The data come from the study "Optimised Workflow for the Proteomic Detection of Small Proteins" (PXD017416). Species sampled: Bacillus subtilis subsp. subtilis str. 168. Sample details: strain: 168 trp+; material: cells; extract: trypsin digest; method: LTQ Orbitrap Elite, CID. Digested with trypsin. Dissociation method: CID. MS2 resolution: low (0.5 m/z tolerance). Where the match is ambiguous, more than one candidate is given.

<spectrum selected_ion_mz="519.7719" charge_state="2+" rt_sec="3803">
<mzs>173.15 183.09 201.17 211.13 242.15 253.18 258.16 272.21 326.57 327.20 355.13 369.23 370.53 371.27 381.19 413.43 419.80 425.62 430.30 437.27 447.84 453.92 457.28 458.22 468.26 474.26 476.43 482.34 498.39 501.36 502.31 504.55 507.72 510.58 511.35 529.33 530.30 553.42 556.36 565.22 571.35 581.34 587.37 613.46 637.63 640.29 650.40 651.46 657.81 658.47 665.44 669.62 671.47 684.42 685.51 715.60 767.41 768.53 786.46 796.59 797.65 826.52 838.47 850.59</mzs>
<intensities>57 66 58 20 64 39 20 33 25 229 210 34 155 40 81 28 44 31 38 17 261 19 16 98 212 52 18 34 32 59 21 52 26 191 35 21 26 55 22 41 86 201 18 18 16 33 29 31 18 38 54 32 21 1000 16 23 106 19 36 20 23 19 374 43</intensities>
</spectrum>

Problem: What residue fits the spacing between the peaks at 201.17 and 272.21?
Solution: For a gap of 71.04, the match is alanine (A), with residue mass 71.04.

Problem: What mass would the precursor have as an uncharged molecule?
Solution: It is 1037.529 Da, since (m/z − 1.00728) × 2 gives that value.

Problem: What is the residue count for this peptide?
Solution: Peptide length = 10 residues.

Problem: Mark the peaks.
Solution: y2 = 253.18; y4 = 381.19; y5 = 468.26; y6 = 581.34; y7 = 767.41; y8 = 838.47; b2 = 201.17; b3 = 272.21; b4 = 458.22; b5 = 571.35; b6 = 658.47; b8 = 786.46; b2-H2O = 183.09; b5-H2O = 553.42; b6-H2O = 640.29; a2 = 173.15; a4 = 430.30; parent-H2O(2+) = 510.58

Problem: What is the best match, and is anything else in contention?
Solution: TVAWISGAPH
Chance of being right: 99%

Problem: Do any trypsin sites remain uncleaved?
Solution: No missed sites.